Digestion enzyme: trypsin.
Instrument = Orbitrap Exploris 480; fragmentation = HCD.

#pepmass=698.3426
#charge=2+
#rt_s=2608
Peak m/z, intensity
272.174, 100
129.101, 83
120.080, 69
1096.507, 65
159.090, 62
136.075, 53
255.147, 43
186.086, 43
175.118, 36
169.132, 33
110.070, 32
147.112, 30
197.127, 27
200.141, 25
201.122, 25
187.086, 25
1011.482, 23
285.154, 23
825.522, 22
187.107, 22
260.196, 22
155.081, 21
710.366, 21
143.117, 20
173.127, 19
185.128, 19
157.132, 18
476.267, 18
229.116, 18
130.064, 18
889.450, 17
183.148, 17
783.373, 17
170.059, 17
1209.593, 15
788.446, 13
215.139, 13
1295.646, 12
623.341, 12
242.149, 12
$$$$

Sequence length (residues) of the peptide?
Number of residues: 12.

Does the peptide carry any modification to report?
No modification to report.

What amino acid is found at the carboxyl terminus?
K (lysine).

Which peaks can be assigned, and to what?
* 272.174 = a2
* 129.101 = y1-H2O
* 120.080 = Imm-F
* 1096.507 = y10
* 159.090 = Imm-W
* 147.112 = y1
* 260.196 = y2
* 710.366 = y6
* 476.267 = y4
* 1209.593 = y11
* 623.341 = y5

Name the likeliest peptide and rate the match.
WIGDDVSFTDLK (0.99)